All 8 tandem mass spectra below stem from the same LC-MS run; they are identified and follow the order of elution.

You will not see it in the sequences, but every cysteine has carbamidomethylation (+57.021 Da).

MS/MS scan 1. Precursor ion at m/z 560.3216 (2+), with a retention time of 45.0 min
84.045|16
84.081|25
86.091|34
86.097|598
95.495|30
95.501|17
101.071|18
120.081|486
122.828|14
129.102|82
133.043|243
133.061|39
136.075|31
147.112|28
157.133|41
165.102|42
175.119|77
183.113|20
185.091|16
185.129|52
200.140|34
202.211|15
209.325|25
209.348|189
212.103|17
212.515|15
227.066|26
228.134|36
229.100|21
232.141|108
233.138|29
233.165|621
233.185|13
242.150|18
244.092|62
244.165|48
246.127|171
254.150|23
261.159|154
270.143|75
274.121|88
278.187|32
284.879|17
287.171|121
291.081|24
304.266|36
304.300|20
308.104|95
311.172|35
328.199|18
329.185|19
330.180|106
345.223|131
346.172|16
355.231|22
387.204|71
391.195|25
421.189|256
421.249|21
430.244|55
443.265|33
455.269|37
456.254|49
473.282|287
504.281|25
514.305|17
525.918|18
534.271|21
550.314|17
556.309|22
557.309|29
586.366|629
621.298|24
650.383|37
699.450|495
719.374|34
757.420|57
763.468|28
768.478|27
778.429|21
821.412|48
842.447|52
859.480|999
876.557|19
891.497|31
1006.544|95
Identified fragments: 175.119 [y1 +R], 232.141 [y2 +G], 345.223 [y3 +L], 473.282 [y4 +Q], 586.366 [y5 +L], 699.450 [y6 +L], 859.480 [y7 +C], 430.244 [y7 2+], 1006.544 [y8 +F], 261.159 [b2 +LF], 421.189 [b3 +C], 534.271 [b4 +L], 328.199 [y3-NH3], 455.269 [y4-H2O], 456.254 [y4-NH3], 842.447 [y7-NH3], 233.165 [a2], 242.150 [int(LQ)], 246.127 [int(CL-CO)], 274.121 [int(CL)], 308.104 [int(FC)], 355.231 [int(LLQ)], 387.204 [int(CLL)], 84.045 [imm. Q-NH3], 86.097 [imm. L/I], 101.071 [imm. Q], 120.081 [imm. F], 133.043 [imm. C(cam)]
Plausible peptides:
#1 LFCLLQLGR [99%]
Mass error: +1.4 ppm | Matched intensity: 74% | Bonds covered: 8 of 8 | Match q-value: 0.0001 | Precursor neutral mass: 1118.629 Da | Stretches of unproven order: none

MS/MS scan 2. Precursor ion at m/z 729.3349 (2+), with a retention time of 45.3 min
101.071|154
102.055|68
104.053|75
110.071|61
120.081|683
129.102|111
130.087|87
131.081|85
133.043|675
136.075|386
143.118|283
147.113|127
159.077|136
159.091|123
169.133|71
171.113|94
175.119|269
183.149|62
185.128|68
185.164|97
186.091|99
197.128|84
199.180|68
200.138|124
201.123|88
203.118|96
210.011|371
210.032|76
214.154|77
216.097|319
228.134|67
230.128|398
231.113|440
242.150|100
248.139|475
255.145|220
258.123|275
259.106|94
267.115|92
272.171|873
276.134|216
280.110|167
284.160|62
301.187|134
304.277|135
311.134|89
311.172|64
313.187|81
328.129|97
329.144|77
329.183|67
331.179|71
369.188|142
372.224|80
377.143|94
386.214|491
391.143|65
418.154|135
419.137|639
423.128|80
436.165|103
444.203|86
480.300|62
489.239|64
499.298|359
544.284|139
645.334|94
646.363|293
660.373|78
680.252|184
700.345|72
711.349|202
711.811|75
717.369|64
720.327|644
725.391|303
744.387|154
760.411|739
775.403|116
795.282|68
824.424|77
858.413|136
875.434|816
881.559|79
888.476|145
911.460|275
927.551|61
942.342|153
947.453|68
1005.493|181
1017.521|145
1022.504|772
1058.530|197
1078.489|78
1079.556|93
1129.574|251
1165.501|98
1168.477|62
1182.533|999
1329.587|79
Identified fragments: 175.119 [y1 +R], 272.171 [y2 +P], 386.214 [y3 +N], 499.298 [y4 +L], 646.363 [y5 +F], 760.411 [y6 +N], 875.434 [y7 +D], 1022.504 [y8 +F], 1182.533 [y9 +C], 276.134 [b2 +QF], 436.165 [b3 +C], 255.145 [y2-NH3], 369.188 [y3-NH3], 858.413 [y7-NH3], 1165.501 [y9-NH3], 258.123 [b2-H2O], 259.106 [b2-NH3], 418.154 [b3-H2O], 419.137 [b3-NH3], 680.252 [b5-H2O], 795.282 [b6-NH3], 942.342 [b7-NH3], 1168.477 [b9-H2O], 101.071 [a1], 248.139 [a2], 720.327 [parent-H2O 2+], 200.138 [int(LN-CO)], 228.134 [int(LN)], 377.143 [int(FDN)], 120.081 [imm. F], 133.043 [imm. C(cam)]
Plausible peptides:
#1 QFCFDNFLNPR [99%]
Mass error: -0.4 ppm | Matched intensity: 56% | Bonds covered: 9 of 10 | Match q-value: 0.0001 | Precursor neutral mass: 1456.655 Da | Stretches of unproven order: Q1-F2

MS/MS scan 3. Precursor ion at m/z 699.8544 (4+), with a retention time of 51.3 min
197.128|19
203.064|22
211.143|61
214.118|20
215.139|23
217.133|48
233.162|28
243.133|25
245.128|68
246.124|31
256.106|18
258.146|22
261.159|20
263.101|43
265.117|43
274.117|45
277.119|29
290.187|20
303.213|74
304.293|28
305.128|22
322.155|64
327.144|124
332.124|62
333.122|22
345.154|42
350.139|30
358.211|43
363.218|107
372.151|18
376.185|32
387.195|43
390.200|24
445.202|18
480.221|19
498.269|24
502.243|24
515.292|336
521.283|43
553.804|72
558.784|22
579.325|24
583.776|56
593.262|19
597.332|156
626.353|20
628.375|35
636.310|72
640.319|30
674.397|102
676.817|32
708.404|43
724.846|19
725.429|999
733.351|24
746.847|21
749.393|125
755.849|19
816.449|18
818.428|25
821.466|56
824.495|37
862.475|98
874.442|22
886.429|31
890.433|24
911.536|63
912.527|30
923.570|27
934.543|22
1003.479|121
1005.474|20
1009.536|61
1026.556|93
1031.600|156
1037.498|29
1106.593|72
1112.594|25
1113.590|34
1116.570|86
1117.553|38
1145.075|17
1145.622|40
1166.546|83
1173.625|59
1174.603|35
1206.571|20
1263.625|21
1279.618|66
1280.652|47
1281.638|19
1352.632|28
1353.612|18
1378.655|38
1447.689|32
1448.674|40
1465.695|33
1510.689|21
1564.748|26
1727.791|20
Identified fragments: 303.213 [y2 +RK], 515.292 [y4 +PD], 258.146 [y4 2+], 628.375 [y5 +L], 725.429 [y6 +P], 363.218 [y6 2+], 824.495 [y7 +V], 911.536 [y8 +S], 1026.556 [y9 +D], 1173.625 [y10 +F], 1116.570 [y19 2+], 345.154 [b3 +ASW], 1510.689 [b13], 755.849 [b13 2+], 498.269 [y4-NH3], 708.404 [y6-NH3], 1009.536 [y9-NH3], 327.144 [b3-H2O], 746.847 [b13-H2O 2+], 197.128 [int(VP)], 203.064 [int(DS)], 211.143 [int(PL)], 215.139 [int(EL-CO)], 233.162 [int(LF-CO)], 243.133 [int(EL)], 246.124 [int(SW-CO)], 256.106 [int(SW-H2O)], 261.159 [int(LF)], 263.101 [int(FD)], 274.117 [int(SW)], 277.119 [int(FE)], 376.185 [int(LFD)], 390.200 [int(LFE)], 579.325 [int(PLPDR)]
Plausible peptides:
#1 ASWYGTDRPSLFELFDSVPLPDRK [99%]
Mass error: -1.2 ppm | Matched intensity: 49% | Bonds covered: 11 of 23 | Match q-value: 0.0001 | Precursor neutral mass: 2795.388 Da | Stretches of unproven order: A1-W3, Y4-G5, T6-E13, P21-D22, R23-K24

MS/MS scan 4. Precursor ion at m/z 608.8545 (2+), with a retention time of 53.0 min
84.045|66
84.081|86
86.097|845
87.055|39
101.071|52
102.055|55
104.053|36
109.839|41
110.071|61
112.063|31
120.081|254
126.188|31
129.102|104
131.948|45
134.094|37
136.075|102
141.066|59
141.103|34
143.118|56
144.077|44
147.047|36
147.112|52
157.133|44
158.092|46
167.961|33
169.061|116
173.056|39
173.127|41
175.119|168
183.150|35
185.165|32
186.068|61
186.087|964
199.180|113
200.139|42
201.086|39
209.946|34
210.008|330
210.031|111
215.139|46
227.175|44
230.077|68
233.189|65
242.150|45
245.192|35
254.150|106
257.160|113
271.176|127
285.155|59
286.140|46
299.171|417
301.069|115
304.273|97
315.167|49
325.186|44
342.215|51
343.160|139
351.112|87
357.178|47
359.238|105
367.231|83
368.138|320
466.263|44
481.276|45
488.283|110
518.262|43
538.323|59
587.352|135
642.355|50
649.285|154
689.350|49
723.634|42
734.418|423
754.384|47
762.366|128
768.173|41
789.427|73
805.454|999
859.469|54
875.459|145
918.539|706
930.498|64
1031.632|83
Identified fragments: 175.119 [y1 +R], 359.238 [y3 +AL], 488.283 [y4 +E], 587.352 [y5 +V], 734.418 [y6 +F], 805.454 [y7 +A], 918.539 [y8 +I], 1031.632 [y9 +I], 186.087 [b2 +AN], 299.171 [b3 +I], 342.215 [y3-NH3], 169.061 [b2-NH3], 466.263 [b5-NH3], 158.092 [a2], 271.176 [a3], 199.180 [int(II-CO)], 201.086 [int(EA)], 227.175 [int(II)], 84.045 [imm. E-H2O], 86.097 [imm. L/I], 87.055 [imm. N], 102.055 [imm. E], 120.081 [imm. F]
Plausible peptides:
#1 ANIIAFVEALR [99%]
Mass error: -2.6 ppm | Matched intensity: 58% | Bonds covered: 8 of 10 | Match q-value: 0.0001 | Precursor neutral mass: 1215.694 Da | Stretches of unproven order: A1-N2, A9-L10

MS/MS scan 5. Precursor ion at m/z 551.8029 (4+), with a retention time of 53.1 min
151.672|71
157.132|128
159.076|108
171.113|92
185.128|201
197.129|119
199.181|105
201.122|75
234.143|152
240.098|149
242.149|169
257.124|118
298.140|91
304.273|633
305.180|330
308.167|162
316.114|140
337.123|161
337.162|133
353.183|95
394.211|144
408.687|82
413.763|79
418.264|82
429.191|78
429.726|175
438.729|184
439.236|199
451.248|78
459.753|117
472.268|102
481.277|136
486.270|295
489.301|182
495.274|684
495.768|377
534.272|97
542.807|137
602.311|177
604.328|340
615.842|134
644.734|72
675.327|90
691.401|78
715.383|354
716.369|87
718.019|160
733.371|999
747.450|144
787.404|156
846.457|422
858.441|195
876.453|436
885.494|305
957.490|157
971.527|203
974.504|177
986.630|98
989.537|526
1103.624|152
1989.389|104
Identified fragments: 234.143 [y2 +SK], 305.180 [y3 +A], 418.264 [y4 +L], 489.301 [y5 +A], 604.328 [y6 +D], 733.371 [y7 +E], 846.457 [y8 +I], 974.504 [y9 +Q], 876.453 [b8], 438.729 [b8 2+], 989.537 [b9 +L], 495.274 [b9 2+], 615.842 [b11 2+ +LQ], 858.441 [b15 2+], 201.122 [y4-NH3 2+], 472.268 [y5-NH3], 957.490 [y9-NH3], 787.404 [b7-H2O], 394.211 [b7-H2O 2+], 429.726 [b8-H2O 2+], 971.527 [b9-H2O], 486.270 [b9-H2O 2+], 542.807 [b10-H2O 2+], 157.132 [int(AL-CO)], 159.076 [int(AS)], 185.128 [int(AL)], 242.149 [int(LQ)], 257.124 [int(QQ)], 298.140 [int(PEA)], 316.114 [int(EDA)]
Plausible peptides:
#1 EKHPEALALLQQIEDALASK [99%]
Mass error: -1.1 ppm | Matched intensity: 60% | Bonds covered: 10 of 19 | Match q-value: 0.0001 | Precursor neutral mass: 2203.182 Da | Stretches of unproven order: E1-A8, L10-Q11, S19-K20

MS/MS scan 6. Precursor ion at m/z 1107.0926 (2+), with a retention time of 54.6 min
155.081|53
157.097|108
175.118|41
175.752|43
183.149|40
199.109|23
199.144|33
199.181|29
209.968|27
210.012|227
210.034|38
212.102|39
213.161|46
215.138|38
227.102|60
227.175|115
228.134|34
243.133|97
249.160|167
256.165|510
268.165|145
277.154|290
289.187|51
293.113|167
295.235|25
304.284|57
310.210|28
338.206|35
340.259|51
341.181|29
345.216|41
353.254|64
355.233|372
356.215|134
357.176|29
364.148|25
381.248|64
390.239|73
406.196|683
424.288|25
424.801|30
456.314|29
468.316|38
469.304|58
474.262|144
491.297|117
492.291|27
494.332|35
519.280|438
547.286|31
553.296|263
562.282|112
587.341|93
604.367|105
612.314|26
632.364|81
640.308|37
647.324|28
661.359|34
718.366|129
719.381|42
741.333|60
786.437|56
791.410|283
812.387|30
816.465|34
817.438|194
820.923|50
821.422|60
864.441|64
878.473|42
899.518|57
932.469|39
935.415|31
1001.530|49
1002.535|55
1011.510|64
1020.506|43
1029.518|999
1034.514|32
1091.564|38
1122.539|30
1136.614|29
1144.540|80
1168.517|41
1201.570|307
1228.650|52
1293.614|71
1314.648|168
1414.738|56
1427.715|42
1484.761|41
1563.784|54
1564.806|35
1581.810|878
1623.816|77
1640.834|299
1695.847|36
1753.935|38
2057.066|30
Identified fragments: 289.187 [y3 +AAK], 562.282 [y6 +ASD], 661.359 [y7 +V], 718.366 [y8 +G], 817.438 [y9 +V], 932.469 [y10 +D], 1029.518 [y11 +P], 1144.540 [y12 +D], 1201.570 [y13 +G], 1314.648 [y14 +L], 1427.715 [y15 +L], 1484.761 [y16 +G], 1581.810 [y17 +P], 791.410 [y17 2+], 277.154 [b2 +LY], 406.196 [b3 +E], 519.280 [b4 +L], 632.364 [b5 +L], 786.437 [b7 +PG], 899.518 [b8 +L], 1011.510 [y11-H2O], 1563.784 [y17-H2O], 249.160 [a2], 604.367 [a5], 155.081 [int(PG)], 157.097 [int(VG)], 199.181 [int(LL-CO)], 215.138 [int(EL-CO)], 227.175 [int(LL)], 228.134 [int(GVA)], 243.133 [int(EL)], 256.165 [int(VGV)], 268.165 [int(LPG)], 293.113 [int(YE)], 338.206 [int(ELL-H2O)], 356.215 [int(ELL)], 381.248 [int(LLPG)], 553.296 [int(PGLLGD)]
Plausible peptides:
#1 LYELLPGLLGDPDVGVASDAAK [99%]
Mass error: +3.6 ppm | Matched intensity: 67% | Bonds covered: 16 of 21 | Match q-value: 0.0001 | Precursor neutral mass: 2212.171 Da | Stretches of unproven order: L1-Y2, A17-D19, A20-K22

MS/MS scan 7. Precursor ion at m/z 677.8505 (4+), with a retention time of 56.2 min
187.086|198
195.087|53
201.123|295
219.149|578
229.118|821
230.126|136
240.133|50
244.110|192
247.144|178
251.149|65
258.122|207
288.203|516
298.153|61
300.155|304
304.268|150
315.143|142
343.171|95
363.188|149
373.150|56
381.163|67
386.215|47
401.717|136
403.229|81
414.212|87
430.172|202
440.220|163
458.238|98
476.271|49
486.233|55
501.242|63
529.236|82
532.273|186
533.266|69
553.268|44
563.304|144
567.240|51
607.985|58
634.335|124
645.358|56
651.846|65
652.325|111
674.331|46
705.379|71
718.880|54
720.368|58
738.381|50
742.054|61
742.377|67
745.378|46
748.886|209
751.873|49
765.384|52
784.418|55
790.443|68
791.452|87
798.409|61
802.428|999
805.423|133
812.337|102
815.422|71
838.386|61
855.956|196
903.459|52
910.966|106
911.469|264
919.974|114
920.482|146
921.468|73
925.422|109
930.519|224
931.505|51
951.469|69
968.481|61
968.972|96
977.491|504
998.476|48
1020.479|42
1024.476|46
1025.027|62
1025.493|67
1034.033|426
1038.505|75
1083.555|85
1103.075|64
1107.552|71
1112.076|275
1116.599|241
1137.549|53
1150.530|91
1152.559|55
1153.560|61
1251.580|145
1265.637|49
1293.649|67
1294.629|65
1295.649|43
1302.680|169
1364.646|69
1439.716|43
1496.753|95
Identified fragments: 363.188 [y3 +SEK], 476.271 [y4 +L], 563.304 [y5 +S], 634.335 [y6 +A], 705.379 [y7 +A], 802.428 [y8 +P], 401.717 [y8 2+], 930.519 [y9 +K], 1116.599 [y10 +W], 1302.680 [y11 +W], 651.846 [y11 2+], 1439.716 [y12 +H], 720.368 [y12 2+], 1496.753 [y13 +G], 748.886 [y13 2+], 805.423 [y14 2+ +I], 855.956 [y15 2+ +T], 919.974 [y16 2+ +Q], 977.491 [y17 2+ +D], 1034.033 [y18 2+ +I], 1083.555 [y19 2+ +V], 1112.076 [y20 2+ +G], 229.118 [b2 +ID], 300.155 [b3 +A], 486.233 [b4 +W], 998.476 [b9], 230.126 [y4-NH3 2+], 784.418 [y8-H2O], 910.966 [y16-H2O 2+], 911.469 [y16-NH3 2+], 968.481 [y17-H2O 2+], 968.972 [y17-NH3 2+], 1025.027 [y18-H2O 2+], 1103.075 [y20-H2O 2+], 201.123 [a2], 458.238 [a4], 903.459 [parent 3+], 195.087 [int(GH)], 240.133 [int(PAA)], 258.122 [int(AW)], 315.143 [int(AWG)], 373.150 [int(DAW)], 381.163 [int(GHW)], 414.212 [int(AWGV)], 430.172 [int(DAWG)], 567.240 [int(GHWW)], 920.482 [y16 2+ isotope]
Plausible peptides:
#1 IDAWGVIDQTIGHWWKPAASLSEK [99%]
Mass error: -1.1 ppm | Matched intensity: 61% | Bonds covered: 20 of 23 | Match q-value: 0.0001 | Precursor neutral mass: 2707.373 Da | Stretches of unproven order: I1-D2, S22-K24

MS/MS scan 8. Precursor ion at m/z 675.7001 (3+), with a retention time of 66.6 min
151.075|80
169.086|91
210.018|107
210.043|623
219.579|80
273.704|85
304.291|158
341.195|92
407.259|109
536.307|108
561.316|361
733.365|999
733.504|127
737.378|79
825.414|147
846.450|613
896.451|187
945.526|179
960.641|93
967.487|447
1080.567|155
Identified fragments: 561.316 [y4], 733.365 [y6 +GD], 846.450 [y7 +I], 945.526 [y8 +V], 825.414 [b8], 896.451 [b9 +A], 967.487 [b10 +A], 1080.567 [b11 +L], 536.307 [int(PPLVE)]
Plausible peptides:
#1 APPLVESMAALVIGDLCLR [90%]
Mass error: -0.7 ppm | Matched intensity: 65% | Bonds covered: 7 of 18 | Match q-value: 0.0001 | Precursor neutral mass: 2024.078 Da | Stretches of unproven order: A1-M8, G14-D15, L16-R19

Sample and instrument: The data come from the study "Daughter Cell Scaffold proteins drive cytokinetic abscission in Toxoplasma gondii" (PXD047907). The sample is from Toxoplasma gondii GT1. The study characterises Daughter Cell Scaffold proteins (DCS1, DCS2, PP2A-B2/DCS3) needed for cytokinetic abscission in Toxoplasma gondii tachyzoites. HA-tagged auxin-degradable strains and the parental Tir1 strain were used in anti-HA co-immunoprecipitations, with input and bound fractions analysed by mass spectrometry to find interacting partners. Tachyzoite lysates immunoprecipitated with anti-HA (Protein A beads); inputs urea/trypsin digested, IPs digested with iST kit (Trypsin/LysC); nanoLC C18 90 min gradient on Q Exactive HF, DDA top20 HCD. Conditions of this sample: material: tachyzoites. Protein cleavage by trypsin.